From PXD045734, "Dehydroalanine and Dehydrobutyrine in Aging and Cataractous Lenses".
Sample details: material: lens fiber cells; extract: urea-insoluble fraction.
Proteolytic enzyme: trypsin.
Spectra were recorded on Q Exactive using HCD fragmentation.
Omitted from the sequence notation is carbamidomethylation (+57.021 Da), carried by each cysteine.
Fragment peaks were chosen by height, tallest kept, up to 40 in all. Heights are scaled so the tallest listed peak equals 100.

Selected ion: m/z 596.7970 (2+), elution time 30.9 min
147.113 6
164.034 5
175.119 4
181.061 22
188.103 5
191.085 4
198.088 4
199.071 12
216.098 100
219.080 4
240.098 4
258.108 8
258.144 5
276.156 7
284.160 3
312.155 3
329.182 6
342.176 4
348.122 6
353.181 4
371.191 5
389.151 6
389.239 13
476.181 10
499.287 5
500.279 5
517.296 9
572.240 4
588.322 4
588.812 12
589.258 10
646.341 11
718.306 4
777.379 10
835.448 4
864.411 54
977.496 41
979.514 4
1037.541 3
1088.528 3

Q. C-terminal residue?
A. Residue: lysine (K).

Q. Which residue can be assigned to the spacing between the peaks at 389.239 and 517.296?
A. Subtraction gives 128.057, which matches the residue mass of glutamine (Q) (128.059).

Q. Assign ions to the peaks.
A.
- 147.113: y(1)
- 188.103: a(2)
- 191.085: internal SM-CO
- 198.088: b(2)-H2O
- 199.071: b(2)-NH3
- 216.098: b(2)
- 219.080: internal SM
- 240.098: internal EQ-H2O
- 258.108: internal EQ
- 258.144: y(2)-H2O
- 276.156: y(2)
- 312.155: b(3)-NH3
- 329.182: b(3)
- 348.122: internal SME
- 353.181: internal EQL-H2O
- 371.191: internal EQL
- 389.151: internal MEQ
- 389.239: y(3)
- 476.181: internal SMEQ
- 499.287: y(4)-H2O
- 517.296: y(4)
- 646.341: y(5)
- 777.379: y(6)
- 864.411: y(7)
- 977.496: y(8)
- 1088.528: y(9)-NH3

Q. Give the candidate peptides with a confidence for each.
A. SQISMEQLEK (99%)

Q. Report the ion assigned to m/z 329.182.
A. At m/z 329.182 the ion is b(3), which denotes the first 3 residues (SQI), charge 1+.

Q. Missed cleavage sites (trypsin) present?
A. Zero missed sites.

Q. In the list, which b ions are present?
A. b2 and b3.